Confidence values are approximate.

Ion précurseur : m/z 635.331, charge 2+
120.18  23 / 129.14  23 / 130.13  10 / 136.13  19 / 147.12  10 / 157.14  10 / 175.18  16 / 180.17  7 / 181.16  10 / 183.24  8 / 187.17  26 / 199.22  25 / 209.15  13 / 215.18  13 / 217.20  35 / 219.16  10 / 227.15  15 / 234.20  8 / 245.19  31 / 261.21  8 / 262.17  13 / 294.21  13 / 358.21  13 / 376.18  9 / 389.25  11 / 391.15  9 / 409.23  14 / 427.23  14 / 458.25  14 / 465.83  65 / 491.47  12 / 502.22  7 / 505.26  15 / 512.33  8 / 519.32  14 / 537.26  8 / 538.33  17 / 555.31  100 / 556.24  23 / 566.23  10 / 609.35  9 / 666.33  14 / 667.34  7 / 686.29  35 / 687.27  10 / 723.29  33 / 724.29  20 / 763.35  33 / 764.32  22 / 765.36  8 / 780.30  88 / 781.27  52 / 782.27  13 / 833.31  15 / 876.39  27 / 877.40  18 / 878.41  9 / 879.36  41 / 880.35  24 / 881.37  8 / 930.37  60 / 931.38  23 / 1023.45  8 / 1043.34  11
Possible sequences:
  EPIPFMPPVDK - 0.99
Theoretical neutral mass: 1268.6475 Da; Bonds covered: 8 of 10; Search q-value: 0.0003; Protein match: U1 small nuclear ribonucleoprotein 70 kDa (snRNP-U1-70K, P17133); Protein's organism: Drosophila melanogaster; Order taken from the database: E1-P2, P8-V9
Fragment ions: 555.31 = y5 | 465.83 = y8²⁺ | 930.37 = y8 | 686.29 = y6 | 199.22 = a2 | 120.18 = immonium F | 931.38 = y8 M+1 | 556.24 = y5 M+1 | 129.14 = y1-H2O | 227.15 = b2 | 833.31 = y7 | 409.23 = a4 | 458.25 = y4 | 209.15 = b2-H2O | 262.17 = y2 | 1043.34 = y9 | 566.23 = b5-H2O | 687.27 = y6 M+1 | 147.12 = y1 | 537.26 = y5-H2O

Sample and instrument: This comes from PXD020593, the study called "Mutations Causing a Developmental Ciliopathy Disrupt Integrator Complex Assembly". Species listed for the study: Drosophila melanogaster and Homo sapiens. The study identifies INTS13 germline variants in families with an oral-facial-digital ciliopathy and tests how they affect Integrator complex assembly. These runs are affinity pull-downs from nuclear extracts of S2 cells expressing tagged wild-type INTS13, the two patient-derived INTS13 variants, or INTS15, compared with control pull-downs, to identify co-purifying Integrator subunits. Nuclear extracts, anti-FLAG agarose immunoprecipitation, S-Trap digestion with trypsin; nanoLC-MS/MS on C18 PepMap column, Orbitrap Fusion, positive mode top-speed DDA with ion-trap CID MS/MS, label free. Proteins were digested with trypsin. Spectra from Orbitrap Fusion. Expect fragment mass errors of up to 0.5 m/z.